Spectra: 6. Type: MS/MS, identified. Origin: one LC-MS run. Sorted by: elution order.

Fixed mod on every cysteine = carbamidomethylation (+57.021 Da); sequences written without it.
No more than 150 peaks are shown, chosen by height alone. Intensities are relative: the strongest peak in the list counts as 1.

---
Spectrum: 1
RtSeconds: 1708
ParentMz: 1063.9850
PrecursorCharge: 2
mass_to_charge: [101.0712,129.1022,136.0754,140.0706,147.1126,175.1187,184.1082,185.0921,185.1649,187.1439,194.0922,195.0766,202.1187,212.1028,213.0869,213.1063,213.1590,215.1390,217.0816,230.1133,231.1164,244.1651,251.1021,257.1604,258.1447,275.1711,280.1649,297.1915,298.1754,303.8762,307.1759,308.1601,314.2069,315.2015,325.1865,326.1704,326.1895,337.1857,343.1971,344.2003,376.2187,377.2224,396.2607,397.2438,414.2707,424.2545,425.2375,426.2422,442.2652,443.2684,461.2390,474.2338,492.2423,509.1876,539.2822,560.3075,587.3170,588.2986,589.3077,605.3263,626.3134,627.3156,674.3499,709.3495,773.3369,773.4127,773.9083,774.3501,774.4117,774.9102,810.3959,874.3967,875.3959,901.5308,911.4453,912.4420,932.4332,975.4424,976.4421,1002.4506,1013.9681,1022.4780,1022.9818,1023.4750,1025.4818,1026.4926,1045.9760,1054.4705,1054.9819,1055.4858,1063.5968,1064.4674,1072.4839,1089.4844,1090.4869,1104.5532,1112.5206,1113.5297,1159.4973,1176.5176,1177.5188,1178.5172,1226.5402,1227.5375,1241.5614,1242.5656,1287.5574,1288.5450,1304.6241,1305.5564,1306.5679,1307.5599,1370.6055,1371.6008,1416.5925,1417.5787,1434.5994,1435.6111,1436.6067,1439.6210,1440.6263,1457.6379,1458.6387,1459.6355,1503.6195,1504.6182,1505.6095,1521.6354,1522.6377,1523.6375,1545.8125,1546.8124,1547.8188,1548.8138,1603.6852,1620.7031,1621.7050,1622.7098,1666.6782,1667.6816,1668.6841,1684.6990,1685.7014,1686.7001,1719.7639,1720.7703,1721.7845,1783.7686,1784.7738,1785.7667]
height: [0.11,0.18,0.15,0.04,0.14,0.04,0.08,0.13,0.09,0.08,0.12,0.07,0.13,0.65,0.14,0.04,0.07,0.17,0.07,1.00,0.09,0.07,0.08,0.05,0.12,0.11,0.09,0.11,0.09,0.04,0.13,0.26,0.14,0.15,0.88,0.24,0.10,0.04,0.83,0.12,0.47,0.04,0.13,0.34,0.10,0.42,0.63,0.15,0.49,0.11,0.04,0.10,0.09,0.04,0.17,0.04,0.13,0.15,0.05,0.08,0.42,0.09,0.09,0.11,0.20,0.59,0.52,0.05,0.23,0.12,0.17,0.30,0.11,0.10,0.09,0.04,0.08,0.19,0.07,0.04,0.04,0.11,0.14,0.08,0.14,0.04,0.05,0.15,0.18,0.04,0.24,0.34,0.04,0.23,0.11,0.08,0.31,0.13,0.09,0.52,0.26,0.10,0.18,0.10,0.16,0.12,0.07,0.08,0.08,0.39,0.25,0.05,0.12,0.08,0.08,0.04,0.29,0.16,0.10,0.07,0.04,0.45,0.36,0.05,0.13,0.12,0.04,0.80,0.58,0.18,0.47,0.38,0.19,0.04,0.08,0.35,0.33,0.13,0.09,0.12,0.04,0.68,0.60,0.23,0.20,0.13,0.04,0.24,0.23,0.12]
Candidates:
1) QTIVYSEESNTTM[+15.9949]SYTQK with an M+1 precursor (very high, 99%)
Modified residues: oxidation on M13 | Elemental formula: C89H140N22O36S | Organism: Homo sapiens
Marked peaks:
101.0712: a1
129.1022: y1-18
136.0754: Imm-Y
147.1126: y1
185.1649: int. IV-28
187.1439: int. TI-28
202.1187: a2
212.1028: b2-18
213.0869: b2-17
213.1063: b2-18+i
213.1590: int. IV
215.1390: int. TI
217.0816: int. SE
230.1133: b2
231.1164: b2+i
251.1021: int. YS
257.1604: y2-18
258.1447: y2-17
275.1711: y2
314.2069: int. TIV
315.2015: a3
325.1865: b3-18
326.1704: b3-17
326.1895: b3-18+i
343.1971: b3
344.2003: b3+i
376.2187: y3
377.2224: y3+i
414.2707: a4
424.2545: b4-18
425.2375: b4-17
426.2422: b4-17+i
442.2652: b4
443.2684: b4+i
509.1876: int. YSEE
539.2822: y4
587.3170: b5-18
588.2986: b5-17
605.3263: b5
626.3134: y5
627.3156: y5+i
674.3499: b6-18
709.3495: y6-64
810.3959: y7-64
874.3967: y7
875.3959: y7+i
911.4453: y8-64
912.4420: y8-64+i
932.4332: b8-18
975.4424: y8
976.4421: y8+i
1025.4818: y9-64
1026.4926: y9-64+i
1054.4705: precursor-18^2
1089.4844: y9
1090.4869: y9+i
1112.5206: y10-64
1113.5297: y10-64+i
1159.4973: y10-17
1176.5176: y10
1177.5188: y10+i
1178.5172: y10+2i
1241.5614: y11-64
1242.5656: y11-64+i
1287.5574: y11-18
1288.5450: y11-17
1305.5564: y11
1306.5679: y11+i
1307.5599: y11+2i
1370.6055: y12-64
1371.6008: y12-64+i
1416.5925: y12-18
1417.5787: y12-17
1434.5994: y12
1435.6111: y12+i
1436.6067: y12+2i
1457.6379: y13-64
1458.6387: y13-64+i
1459.6355: y13-64+2i
1503.6195: y13-18
1504.6182: y13-18+i
1505.6095: y13-18+2i
1521.6354: y13
1522.6377: y13+i
1523.6375: y13+2i
1620.7031: y14-64
1621.7050: y14-64+i
1622.7098: y14-64+2i
1666.6782: y14-18
1667.6816: y14-17
1668.6841: y14-17+i
1684.6990: y14
1685.7014: y14+i
1686.7001: y14+2i
1719.7639: y15-64
1720.7703: y15-64+i
1721.7845: y15-64+2i
1783.7686: y15
1784.7738: y15+i
1785.7667: y15+2i

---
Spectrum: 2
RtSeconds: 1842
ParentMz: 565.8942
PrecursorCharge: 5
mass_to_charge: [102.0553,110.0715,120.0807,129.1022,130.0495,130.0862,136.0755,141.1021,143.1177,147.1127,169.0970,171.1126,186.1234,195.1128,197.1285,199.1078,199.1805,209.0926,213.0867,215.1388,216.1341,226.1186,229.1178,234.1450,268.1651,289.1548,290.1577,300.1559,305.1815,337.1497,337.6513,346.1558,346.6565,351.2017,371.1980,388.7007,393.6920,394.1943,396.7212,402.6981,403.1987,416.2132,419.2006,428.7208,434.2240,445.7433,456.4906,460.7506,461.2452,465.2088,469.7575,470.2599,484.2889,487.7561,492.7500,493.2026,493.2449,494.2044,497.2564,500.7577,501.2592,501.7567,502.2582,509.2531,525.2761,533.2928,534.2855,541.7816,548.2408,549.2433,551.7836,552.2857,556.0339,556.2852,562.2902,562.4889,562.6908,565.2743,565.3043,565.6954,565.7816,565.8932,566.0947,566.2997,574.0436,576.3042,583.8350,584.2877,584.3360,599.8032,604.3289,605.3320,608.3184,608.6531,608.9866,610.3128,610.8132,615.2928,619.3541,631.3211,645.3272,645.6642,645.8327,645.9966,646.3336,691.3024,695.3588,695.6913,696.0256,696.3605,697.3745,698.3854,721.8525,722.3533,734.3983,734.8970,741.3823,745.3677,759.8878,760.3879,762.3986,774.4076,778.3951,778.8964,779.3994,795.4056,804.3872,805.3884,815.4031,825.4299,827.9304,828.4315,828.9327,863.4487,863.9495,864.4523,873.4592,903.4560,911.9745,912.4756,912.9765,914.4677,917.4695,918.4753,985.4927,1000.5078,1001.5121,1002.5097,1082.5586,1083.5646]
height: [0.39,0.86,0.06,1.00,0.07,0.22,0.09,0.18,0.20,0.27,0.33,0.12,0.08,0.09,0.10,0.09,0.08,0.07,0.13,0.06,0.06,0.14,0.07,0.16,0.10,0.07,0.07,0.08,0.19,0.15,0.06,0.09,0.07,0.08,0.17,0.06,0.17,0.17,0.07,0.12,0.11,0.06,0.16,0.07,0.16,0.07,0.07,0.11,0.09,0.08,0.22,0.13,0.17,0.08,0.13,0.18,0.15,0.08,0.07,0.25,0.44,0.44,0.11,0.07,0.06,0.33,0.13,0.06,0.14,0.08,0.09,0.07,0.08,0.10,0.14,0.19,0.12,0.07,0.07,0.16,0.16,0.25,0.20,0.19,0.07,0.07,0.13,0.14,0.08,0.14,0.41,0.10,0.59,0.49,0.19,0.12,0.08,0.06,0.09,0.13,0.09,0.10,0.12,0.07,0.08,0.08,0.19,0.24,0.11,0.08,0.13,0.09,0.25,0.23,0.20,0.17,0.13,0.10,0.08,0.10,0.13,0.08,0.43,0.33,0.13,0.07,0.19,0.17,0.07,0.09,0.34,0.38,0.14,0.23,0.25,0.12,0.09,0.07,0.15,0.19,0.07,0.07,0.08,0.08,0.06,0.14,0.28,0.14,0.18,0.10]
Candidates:
1) KGQGIM[+15.9949]NKEPAVIGRPDFEHAVEASK with an M+1 precursor (very high, 99%)
Modified residues: oxidation on M6 | Elemental formula: C122H198N36O39S | Organism: Homo sapiens
Marked peaks:
102.0553: Imm-E
110.0715: Imm-H
120.0807: Imm-F
129.1022: y1-18
130.0862: y1-17
143.1177: int. GI-28
147.1127: y1
169.0970: b2-17
171.1126: int. GI
186.1234: b2
213.0867: int. PD
216.1341: y2-18
229.1178: int. VE
234.1450: y2
268.1651: int. PAV
300.1559: int. AVE
305.1815: y3
416.2132: y4-18
428.7208: b8-17^2
434.2240: y4
484.2889: b5
492.7500: b9-18^2
493.2449: b9-17^2
501.7567: b9^2
502.2582: b9^2+i
509.2531: y9^2
533.2928: y5
562.2902: precursor-17^5
562.4889: precursor-17^5+i
562.6908: precursor-17^5+2i
565.6954: precursor^5
565.8932: precursor^5+i
566.0947: precursor^5+2i
566.2997: precursor^5+3i
604.3289: y6
605.3320: y6+i
608.3184: y17^3
608.6531: y17^3+i
608.9866: y17^3+2i
615.2928: y11^2
631.3211: b6
695.3588: b19^3
695.6913: b19^3+i
696.0256: b19^3+2i
696.3605: b19^3+3i
721.8525: y13^2
722.3533: y13^2+i
741.3823: y7
745.3677: b7
778.3951: y14^2
778.8964: y14^2+i
779.3994: y14^2+2i
827.9304: y15^2
828.4315: y15^2+i
828.9327: y15^2+2i
863.4487: y16^2
863.9495: y16^2+i
864.4523: y16^2+2i
873.4592: b8
903.4560: y17-17^2
911.9745: y17^2
912.4756: y17^2+i
912.9765: y17^2+2i

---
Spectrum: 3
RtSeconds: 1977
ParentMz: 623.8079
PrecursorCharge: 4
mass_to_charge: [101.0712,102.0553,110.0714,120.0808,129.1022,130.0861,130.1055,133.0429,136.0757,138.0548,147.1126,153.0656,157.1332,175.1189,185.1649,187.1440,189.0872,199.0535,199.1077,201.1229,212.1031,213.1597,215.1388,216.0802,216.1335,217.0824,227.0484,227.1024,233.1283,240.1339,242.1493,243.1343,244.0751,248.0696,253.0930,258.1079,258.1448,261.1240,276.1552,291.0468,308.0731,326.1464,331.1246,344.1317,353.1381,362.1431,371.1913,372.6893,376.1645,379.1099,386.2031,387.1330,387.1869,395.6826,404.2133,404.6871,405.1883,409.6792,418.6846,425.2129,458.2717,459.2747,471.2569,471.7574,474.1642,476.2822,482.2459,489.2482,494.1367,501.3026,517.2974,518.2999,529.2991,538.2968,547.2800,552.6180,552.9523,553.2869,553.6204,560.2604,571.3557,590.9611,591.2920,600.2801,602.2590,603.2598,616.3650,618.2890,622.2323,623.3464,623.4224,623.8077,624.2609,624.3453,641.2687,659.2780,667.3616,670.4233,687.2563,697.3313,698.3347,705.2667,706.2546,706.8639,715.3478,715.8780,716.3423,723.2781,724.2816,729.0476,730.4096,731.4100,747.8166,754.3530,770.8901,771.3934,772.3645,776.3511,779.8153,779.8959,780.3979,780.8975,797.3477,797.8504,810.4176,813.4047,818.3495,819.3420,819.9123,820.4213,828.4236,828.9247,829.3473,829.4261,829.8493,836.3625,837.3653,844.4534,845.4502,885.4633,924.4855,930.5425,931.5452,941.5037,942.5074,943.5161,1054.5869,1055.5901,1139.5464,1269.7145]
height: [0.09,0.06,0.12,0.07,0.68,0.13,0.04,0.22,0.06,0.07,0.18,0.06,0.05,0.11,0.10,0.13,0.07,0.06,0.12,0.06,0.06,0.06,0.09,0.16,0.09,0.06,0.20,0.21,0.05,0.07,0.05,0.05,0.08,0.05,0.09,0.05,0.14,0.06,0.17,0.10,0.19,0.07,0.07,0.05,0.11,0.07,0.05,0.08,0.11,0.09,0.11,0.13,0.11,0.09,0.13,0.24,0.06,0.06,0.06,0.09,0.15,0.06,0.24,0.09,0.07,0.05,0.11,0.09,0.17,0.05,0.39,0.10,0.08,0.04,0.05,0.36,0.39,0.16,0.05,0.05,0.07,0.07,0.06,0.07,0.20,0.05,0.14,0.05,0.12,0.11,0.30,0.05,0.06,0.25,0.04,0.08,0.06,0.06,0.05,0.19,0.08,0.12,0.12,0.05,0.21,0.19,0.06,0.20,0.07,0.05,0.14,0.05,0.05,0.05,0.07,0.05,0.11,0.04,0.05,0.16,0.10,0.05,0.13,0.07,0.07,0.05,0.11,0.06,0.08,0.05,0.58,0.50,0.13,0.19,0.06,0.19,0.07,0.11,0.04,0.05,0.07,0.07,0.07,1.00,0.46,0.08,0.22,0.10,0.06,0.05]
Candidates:
1) CM[+15.9949]ADKTLPECSKLPNNVLQEK with an M+1 precursor (very high, 99%)
Modified residues: oxidation on M2 | Elemental formula: C103H175N29O36S3 | Organism: Homo sapiens
Marked peaks:
101.0712: Imm-Q
102.0553: Imm-E
129.1022: y1-18
130.0861: y1-17
130.1055: y1-18+i
133.0429: a1
147.1126: y1
185.1649: int. VL-28
187.1440: int. TL-28
199.1077: int. PE-28
212.1031: int. PN
213.1597: int. VL
215.1388: int. TL
216.1335: int. SK
227.1024: int. PE
242.1493: int. LQ
244.0751: b2-64
248.0696: int. CS
258.1079: int. QE
258.1448: y2-18
276.1552: y2
308.0731: b2
326.1464: int. PNN
353.1381: b6-18^2
362.1431: b6^2
371.1913: int. LQE
376.1645: int. CSK
379.1099: b3
386.2031: y3-18
387.1330: int. PEC
387.1869: y3-17
404.2133: y3
409.6792: b7-18^2
418.6846: b7^2
425.2129: int. PNNV
471.2569: y8^2
471.7574: y8^2+i
474.1642: int. PECS
489.2482: int. CSKL
494.1367: b4
517.2974: y4
518.2999: y4+i
538.2968: int. PNNVL
552.6180: y14^3
552.9523: y14^3+i
553.2869: y14^3+2i
553.6204: y14^3+3i
602.2590: int. PECSK
603.2598: int. PECSK+i
616.3650: y5
659.2780: b6-64
705.2667: b6-18
706.2546: b6-17
706.8639: y12-17^2
715.3478: int. PECSKL
723.2781: b6
724.2816: b6+i
730.4096: y6
731.4100: y6+i
770.8901: y13-18^2
771.3934: y13-18^2+i
772.3645: b7-64
779.8959: y13^2
780.3979: y13^2+i
780.8975: y13^2+2i
818.3495: b7-18
819.3420: b7-17
819.9123: y14-17^2
820.4213: y14-17^2+i
828.4236: y14^2
828.9247: y14^2+i
829.4261: y14^2+2i
836.3625: b7
837.3653: b7+i
844.4534: y7
845.4502: y7+i
924.4855: y8-17
941.5037: y8
942.5074: y8+i
943.5161: y8+2i
1054.5869: y9
1055.5901: y9+i
1269.7145: y11

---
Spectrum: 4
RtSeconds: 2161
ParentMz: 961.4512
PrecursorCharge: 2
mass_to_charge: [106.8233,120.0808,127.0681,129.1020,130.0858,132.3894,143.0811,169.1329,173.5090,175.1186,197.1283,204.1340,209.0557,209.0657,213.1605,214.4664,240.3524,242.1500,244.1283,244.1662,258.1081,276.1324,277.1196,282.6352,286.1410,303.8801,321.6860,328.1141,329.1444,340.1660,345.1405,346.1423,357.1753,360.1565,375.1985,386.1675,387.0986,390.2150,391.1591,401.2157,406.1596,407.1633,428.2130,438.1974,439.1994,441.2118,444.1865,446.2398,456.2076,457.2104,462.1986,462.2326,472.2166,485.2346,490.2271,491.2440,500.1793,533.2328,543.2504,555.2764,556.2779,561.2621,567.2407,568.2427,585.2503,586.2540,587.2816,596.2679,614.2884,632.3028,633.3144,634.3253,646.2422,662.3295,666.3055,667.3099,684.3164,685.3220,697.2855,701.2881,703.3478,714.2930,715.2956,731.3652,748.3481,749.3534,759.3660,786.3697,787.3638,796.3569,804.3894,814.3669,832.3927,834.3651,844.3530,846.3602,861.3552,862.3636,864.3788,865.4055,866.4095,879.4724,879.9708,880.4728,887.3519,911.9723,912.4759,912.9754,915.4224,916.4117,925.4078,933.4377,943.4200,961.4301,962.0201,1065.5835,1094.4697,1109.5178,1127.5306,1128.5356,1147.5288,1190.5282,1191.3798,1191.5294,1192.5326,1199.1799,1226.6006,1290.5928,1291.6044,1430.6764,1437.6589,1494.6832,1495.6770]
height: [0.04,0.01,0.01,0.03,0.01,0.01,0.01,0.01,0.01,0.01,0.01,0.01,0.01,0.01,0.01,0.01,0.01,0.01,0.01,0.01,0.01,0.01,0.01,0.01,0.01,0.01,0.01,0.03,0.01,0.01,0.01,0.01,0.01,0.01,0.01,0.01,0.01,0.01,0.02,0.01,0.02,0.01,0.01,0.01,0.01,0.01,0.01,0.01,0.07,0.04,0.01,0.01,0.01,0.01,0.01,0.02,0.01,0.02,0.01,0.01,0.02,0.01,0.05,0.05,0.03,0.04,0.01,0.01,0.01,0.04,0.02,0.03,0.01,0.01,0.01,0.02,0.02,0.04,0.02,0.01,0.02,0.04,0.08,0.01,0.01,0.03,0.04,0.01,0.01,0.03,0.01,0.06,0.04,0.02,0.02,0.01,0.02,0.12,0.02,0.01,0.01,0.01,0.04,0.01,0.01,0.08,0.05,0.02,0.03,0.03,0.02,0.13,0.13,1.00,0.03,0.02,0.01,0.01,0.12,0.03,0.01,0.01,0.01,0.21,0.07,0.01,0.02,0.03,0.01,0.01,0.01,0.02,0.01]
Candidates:
1) AAVDAGFVPNDM[+15.9949]QVGQ[+0.9840]TGK (high, 90%)
Modified residues: oxidation on M12 and deamidation on Q16 | Elemental formula: C81H128N22O30S | Organism: Homo sapiens
Marked peaks:
120.0808: Imm-F
129.1020: y1-18
130.0858: y1-17
143.0811: b2
204.1340: y2
242.1500: b3
357.1753: b4
428.2130: b5
485.2346: b6
491.2440: y5
596.2679: y11^2
614.2884: b7-18
632.3028: b7
731.3652: b8
865.4055: y8
866.4095: y8+i
1094.4697: y10
1127.5306: y11-64
1128.5356: y11-64+i
1191.5294: y11
1192.5326: y11+i
1226.6006: y12-64
1290.5928: y12
1291.6044: y12+i
1437.6589: y13
1494.6832: y14
1495.6770: y14+i

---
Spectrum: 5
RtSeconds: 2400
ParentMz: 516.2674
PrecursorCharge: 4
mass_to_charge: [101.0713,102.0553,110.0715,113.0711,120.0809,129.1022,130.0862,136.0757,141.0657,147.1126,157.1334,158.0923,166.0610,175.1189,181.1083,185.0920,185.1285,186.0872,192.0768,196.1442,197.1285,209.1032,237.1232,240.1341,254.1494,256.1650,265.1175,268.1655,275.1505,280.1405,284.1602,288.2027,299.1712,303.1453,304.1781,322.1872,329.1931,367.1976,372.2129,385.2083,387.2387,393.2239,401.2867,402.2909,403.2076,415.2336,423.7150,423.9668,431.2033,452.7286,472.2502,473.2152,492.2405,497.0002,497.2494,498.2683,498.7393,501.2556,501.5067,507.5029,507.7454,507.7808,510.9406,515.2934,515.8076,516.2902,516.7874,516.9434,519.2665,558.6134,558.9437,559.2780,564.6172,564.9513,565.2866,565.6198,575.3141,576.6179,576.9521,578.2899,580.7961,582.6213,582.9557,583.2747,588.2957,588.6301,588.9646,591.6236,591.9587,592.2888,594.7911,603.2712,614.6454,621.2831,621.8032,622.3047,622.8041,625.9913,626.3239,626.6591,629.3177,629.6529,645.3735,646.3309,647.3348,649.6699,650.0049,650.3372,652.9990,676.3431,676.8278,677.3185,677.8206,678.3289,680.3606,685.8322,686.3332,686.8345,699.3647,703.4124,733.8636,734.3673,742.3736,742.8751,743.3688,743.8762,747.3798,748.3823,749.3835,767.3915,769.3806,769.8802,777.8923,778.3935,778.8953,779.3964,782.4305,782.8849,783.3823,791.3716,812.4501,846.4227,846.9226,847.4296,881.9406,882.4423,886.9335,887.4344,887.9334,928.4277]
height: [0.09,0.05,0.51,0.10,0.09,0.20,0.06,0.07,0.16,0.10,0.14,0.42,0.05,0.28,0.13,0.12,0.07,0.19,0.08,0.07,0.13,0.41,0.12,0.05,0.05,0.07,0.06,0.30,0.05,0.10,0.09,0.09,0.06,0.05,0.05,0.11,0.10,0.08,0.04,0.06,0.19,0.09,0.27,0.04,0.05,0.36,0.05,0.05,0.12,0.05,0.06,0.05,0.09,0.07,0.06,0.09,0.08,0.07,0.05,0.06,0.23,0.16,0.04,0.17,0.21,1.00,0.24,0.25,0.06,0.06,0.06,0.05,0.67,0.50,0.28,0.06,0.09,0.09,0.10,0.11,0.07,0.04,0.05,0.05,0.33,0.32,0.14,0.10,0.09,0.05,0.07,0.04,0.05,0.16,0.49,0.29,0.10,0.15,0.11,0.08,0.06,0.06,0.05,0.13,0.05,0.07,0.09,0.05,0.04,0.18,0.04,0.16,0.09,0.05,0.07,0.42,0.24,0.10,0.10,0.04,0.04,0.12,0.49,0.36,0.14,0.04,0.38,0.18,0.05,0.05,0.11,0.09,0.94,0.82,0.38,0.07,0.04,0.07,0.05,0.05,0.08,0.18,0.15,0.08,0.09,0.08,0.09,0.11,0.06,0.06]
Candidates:
1) NALAHALQSARHDCDLLR with an M+1 precursor (very high, 99%)
Modified residues: only the fixed ones | Elemental formula: C85H141N31O27S
Marked peaks:
101.0713: Imm-Q
110.0715: Imm-H
157.1334: int. AL-28
158.0923: a2
175.1189: y1
181.1083: int. AH-28
185.1285: int. AL
186.0872: b2
209.1032: int. AH
256.1650: int. ALA
280.1405: int. AHA
288.2027: y2
299.1712: b3
322.1872: int. LAH
393.2239: int. ALAH
401.2867: y3
402.2909: y3+i
564.6172: y14^3
564.9513: y14^3+i
565.2866: y14^3+2i
565.6198: y14^3+3i
578.2899: y9^2
588.2957: y15^3
588.6301: y15^3+i
588.9646: y15^3+2i
621.8032: y10^2
622.3047: y10^2+i
622.8041: y10^2+2i
625.9913: y16^3
626.3239: y16^3+i
626.6591: y16^3+2i
649.6699: y17^3
650.0049: y17^3+i
650.3372: y17^3+2i
676.3431: y5
676.8278: y11-18^2
677.3185: y11-17^2
677.8206: y11-17^2+i
685.8322: y11^2
686.3332: y11^2+i
686.8345: y11^2+2i
733.8636: y12-17^2
734.3673: y12-17^2+i
742.3736: y12^2
742.8751: y12^2+i
769.3806: y13-17^2
769.8802: y13-17^2+i
777.8923: y13^2
778.3935: y13^2+i
778.8953: y13^2+2i
779.3964: y13^2+3i
791.3716: y6
846.4227: y14^2
846.9226: y14^2+i
847.4296: y14^2+2i
881.9406: y15^2
882.4423: y15^2+i
928.4277: y7

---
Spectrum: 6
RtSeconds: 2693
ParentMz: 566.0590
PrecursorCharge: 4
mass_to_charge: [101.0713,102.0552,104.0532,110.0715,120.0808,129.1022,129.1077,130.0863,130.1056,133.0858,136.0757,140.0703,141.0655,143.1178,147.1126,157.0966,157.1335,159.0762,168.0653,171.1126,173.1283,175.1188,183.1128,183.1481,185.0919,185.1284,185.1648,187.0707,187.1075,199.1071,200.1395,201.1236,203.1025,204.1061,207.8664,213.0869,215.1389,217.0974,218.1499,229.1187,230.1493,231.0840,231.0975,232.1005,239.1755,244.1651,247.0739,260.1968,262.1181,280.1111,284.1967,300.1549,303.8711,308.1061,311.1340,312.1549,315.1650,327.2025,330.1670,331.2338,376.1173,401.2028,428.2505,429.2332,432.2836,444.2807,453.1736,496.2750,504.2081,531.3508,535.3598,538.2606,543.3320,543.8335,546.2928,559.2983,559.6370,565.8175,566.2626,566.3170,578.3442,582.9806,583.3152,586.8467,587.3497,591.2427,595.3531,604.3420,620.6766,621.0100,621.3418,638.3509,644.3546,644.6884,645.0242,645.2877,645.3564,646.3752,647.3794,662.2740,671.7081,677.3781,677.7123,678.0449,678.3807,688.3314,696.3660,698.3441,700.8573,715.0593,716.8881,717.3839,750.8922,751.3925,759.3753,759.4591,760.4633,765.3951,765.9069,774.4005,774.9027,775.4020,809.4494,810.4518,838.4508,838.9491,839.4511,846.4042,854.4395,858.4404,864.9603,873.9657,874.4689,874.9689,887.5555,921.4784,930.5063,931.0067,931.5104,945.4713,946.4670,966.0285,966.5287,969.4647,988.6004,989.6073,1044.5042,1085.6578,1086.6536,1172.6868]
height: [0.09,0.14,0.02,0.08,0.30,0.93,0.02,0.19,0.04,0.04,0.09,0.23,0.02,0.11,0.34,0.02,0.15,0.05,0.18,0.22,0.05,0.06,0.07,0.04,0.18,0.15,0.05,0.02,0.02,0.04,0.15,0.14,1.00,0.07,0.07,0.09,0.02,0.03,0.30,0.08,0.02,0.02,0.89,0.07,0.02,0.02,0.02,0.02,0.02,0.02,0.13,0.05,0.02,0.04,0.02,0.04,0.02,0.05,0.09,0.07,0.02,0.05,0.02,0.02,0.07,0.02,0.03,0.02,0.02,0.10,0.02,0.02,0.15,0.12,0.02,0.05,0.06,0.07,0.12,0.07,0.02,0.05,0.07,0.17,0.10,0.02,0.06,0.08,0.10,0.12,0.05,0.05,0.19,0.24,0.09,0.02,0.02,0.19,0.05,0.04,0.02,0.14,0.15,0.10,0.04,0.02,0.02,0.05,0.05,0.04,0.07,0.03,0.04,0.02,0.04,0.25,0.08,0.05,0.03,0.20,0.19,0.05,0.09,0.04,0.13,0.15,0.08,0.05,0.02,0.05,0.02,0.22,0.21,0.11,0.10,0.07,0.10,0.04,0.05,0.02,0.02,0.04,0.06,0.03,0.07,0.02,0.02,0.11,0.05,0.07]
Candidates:
1) TEVALAKDMESPTKLDVTLAK with an M+1 precursor (very high, 99%)
Modified residues: none | Elemental formula: C98H170N24O34S | Organism: Homo sapiens
Marked peaks:
102.0552: Imm-E
104.0532: Imm-M
129.1022: y1-18
130.0863: y1-17
130.1056: y1-18+i
143.1178: int. VA-28
147.1126: y1
157.0966: int. SP-28
157.1335: int. AL-28
171.1126: int. VA
185.0919: int. SP
185.1284: int. AL
199.1071: int. PT
200.1395: y2-18
201.1236: y2-17
203.1025: a2
204.1061: a2+i
213.0869: b2-18
215.1389: int. TL
218.1499: y2
229.1187: int. EV
230.1493: int. TK
231.0975: b2
232.1005: b2+i
247.0739: int. DM
284.1967: int. VAL
300.1549: int. EVA
312.1549: b3-18
315.1650: int. AKD
327.2025: int. PTK
330.1670: b3
331.2338: y3
376.1173: int. DME
401.2028: b4
428.2505: int. LAKD
429.2332: int. LDVT
432.2836: y4
444.2807: y8^2
496.2750: b5-18
504.2081: int. KDME
531.3508: y5
543.3320: y10^2
543.8335: y10^2+i
559.2983: y15^3
559.6370: y15^3+i
582.9806: y16^3
583.3152: y16^3+i
586.8467: y11^2
587.3497: y11^2+i
620.6766: y17^3
621.0100: y17^3+i
621.3418: y17^3+2i
644.3546: y18^3
644.6884: y18^3+i
645.0242: y18^3+2i
645.3564: y18^3+3i
646.3752: y6
647.3794: y6+i
677.3781: y19^3
677.7123: y19^3+i
678.0449: y19^3+2i
678.3807: y19^3+3i
716.8881: y13^2
717.3839: y13^2+i
759.4591: y7
760.4633: y7+i
765.3951: y14-18^2
774.4005: y14^2
774.9027: y14^2+i
775.4020: y14^2+2i
838.4508: y15^2
838.9491: y15^2+i
839.4511: y15^2+2i
864.9603: y16-18^2
873.9657: y16^2
874.4689: y16^2+i
874.9689: y16^2+2i
887.5555: y8
930.5063: y17^2
931.0067: y17^2+i
931.5104: y17^2+2i
966.0285: y18^2
966.5287: y18^2+i
988.6004: y9
989.6073: y9+i
1085.6578: y10
1086.6536: y10+i
1172.6868: y11

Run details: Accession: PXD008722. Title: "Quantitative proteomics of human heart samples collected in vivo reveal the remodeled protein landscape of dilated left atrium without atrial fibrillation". The specimen is from Homo sapiens. Experimental condition: material: right atrium biopsy; clinical group: mitral valve regurgitation; fraction: 1. Proteolysis: trypsin. Spectra from Q Exactive, fragmentation method HCD.